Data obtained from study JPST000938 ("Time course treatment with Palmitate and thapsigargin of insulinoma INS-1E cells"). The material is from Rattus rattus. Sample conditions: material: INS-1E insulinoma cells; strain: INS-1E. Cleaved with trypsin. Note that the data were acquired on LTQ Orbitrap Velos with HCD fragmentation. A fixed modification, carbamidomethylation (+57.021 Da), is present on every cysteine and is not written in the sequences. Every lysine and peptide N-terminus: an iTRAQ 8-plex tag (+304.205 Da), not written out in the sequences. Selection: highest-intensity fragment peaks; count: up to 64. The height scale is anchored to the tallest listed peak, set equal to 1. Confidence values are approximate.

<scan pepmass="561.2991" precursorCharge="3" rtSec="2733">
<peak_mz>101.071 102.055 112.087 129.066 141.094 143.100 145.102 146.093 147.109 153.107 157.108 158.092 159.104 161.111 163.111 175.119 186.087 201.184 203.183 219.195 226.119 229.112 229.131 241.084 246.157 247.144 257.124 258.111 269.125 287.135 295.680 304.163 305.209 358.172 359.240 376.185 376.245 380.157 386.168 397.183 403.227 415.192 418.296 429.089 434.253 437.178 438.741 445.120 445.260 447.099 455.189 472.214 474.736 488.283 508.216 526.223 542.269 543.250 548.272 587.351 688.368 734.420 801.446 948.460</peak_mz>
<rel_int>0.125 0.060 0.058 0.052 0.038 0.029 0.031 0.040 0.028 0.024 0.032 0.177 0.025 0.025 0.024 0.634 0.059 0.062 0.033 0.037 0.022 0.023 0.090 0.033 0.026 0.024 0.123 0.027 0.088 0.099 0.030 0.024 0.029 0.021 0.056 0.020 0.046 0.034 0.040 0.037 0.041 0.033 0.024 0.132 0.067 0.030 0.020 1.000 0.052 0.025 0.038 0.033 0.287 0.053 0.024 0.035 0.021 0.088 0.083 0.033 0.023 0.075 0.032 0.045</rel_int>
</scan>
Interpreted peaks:
mz,ion
175.12,y1 +R
246.16,y2 +A
359.24,y3 +I
488.28,y4 +E
587.35,y5 +V
734.42,y6 +F
434.25,b1 +E
295.68,b2²⁺ +R
948.46,b5 +NED
474.74,b5²⁺
548.27,b6²⁺ +F
157.11,y1-H2O
158.09,y1-NH3
229.13,y2-NH3
358.17,int. FVE-H2O
376.19,int. FVE
102.06,E immonium
112.09,R-NH3 immonium
305.21,tag ion
First choice: ERNEDFVEIAR (0.99)
Modifications: only the fixed ones
Intensity explained: 39%
Bonds covered: 8 of 10
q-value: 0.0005
Neutral mass: 1680.875 Da